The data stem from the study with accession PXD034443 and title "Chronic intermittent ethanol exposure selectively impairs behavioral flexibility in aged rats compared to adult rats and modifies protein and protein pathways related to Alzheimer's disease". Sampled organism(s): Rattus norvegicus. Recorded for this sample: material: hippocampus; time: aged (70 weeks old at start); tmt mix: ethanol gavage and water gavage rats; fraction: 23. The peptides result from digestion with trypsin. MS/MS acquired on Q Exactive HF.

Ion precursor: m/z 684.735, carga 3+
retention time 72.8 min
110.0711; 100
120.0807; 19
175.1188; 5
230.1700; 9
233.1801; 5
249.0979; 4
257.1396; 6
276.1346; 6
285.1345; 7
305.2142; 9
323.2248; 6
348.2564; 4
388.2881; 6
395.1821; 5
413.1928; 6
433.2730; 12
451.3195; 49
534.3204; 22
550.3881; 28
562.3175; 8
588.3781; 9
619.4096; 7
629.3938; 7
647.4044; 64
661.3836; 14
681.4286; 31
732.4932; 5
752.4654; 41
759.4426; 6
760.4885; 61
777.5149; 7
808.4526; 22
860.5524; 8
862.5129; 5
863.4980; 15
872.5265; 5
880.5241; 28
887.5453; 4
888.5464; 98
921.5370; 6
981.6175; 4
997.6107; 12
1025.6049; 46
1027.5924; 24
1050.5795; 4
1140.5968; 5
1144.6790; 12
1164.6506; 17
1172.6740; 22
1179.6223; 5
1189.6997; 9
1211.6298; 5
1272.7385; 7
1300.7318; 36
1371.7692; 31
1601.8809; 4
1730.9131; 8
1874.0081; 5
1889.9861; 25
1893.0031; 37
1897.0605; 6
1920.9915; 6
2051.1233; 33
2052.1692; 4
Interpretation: (+304.21)-QTLIQHFQAMVK(+304.21) - 99%
Modifications: a TMTpro tag on the N-terminus and a TMTpro tag on K12
Formula: C81[13C]14H156N20[15N]4O23S
Cleavages seen: 11 of 11
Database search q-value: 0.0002
Source protein: Amyloid beta precursor like protein 2 (Aplp2, P15943)
Protein's organism: Rattus norvegicus
Precursor neutral mass: 2051.183 Da
Order not shown by the fragments: none
Identified fragments: [(451.3195, "y1"), (550.3881, "y2"), (681.4286, "y3"), (752.4654, "y4"), (880.5241, "y5"), (1027.5924, "y6"), (1164.6506, "y7"), (433.2730, "b1"), (534.3204, "b2"), (647.4044, "b3"), (760.4885, "b4"), (888.5464, "b5"), (1025.6049, "b6"), (1172.6740, "b7"), (1300.7318, "b8"), (1371.7692, "b9"), (1601.8809, "b11"), (863.4980, "y5-NH3"), (629.3938, "b3-H2O"), (619.4096, "a3"), (732.4932, "a4"), (860.5524, "a5"), (997.6107, "a6"), (1144.6790, "a7"), (1272.7385, "a8"), (257.1396, "int HF-CO"), (276.1346, "int FQ"), (285.1345, "int HF"), (413.1928, "int QHF"), (110.0711, "immonium H"), (120.0807, "immonium F"), (305.2142, "whole tag")]